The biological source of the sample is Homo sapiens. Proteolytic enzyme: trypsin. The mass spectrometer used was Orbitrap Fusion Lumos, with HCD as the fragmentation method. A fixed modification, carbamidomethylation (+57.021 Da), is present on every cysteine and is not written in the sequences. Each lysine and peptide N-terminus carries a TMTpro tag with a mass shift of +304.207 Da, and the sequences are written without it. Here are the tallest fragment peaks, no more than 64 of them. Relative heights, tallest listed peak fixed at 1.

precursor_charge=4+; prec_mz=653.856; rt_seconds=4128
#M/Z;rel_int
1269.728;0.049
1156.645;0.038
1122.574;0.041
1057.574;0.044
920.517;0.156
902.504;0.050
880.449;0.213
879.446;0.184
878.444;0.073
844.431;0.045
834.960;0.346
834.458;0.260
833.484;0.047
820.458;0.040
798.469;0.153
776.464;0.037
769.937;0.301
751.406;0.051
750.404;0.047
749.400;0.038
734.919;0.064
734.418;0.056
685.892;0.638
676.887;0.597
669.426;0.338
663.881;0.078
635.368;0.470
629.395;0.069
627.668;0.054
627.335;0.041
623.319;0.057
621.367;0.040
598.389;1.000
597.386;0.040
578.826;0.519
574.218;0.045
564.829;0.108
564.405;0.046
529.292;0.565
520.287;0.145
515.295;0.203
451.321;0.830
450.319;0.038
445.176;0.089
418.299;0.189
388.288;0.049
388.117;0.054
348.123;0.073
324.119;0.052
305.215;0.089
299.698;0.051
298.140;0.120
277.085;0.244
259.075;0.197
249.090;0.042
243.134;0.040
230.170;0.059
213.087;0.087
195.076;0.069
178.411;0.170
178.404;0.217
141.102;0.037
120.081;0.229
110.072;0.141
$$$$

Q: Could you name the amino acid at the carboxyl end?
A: K = lysine.

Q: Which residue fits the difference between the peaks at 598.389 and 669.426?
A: Gap of 71.037 observed, consistent with residue mass 71.037 for alanine (A).

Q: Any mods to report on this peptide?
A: Yes, the following: oxidation on M14.

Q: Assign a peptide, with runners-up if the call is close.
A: {"LPNFGSHVLTPAEM(ox)EAFK": "almost certain"}

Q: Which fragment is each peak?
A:
451.321,y1
598.389,y2
299.698,y2++
669.426,y3
798.469,y4
418.299,b1
629.395,b3
776.464,b4
833.484,b5
920.517,b6
1057.574,b7
529.292,b7++
1156.645,b8
578.826,b8++
1269.728,b9
635.368,b9++
685.892,b10++
734.418,b11++
769.937,b12++
834.458,b13++
902.504,b6-H2O
520.287,b7-H2O++
676.887,b10-H2O++
249.090,internal-EM(ox)-CO
259.075,internal-EM(ox)-H2O
277.085,internal-EM(ox)
298.140,internal-PAE
348.123,internal-AEM(ox)
445.176,internal-PAEM(ox)
574.218,internal-PAEM(ox)E
110.072,imm. H
120.081,imm. F
305.215,tag ion
734.919,b11++ isotope
834.960,b13++ isotope

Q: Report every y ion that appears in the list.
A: y1, y2, y3 and y4.

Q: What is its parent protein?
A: GTPase-activating protein and VPS9 domain-containing protein 1 (GAPVD1, Q14C86), residues 871 to 888.

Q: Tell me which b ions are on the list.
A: b1, b3, b4, b5, b6, b7, b8, b9, b10, b11, b12 and b13.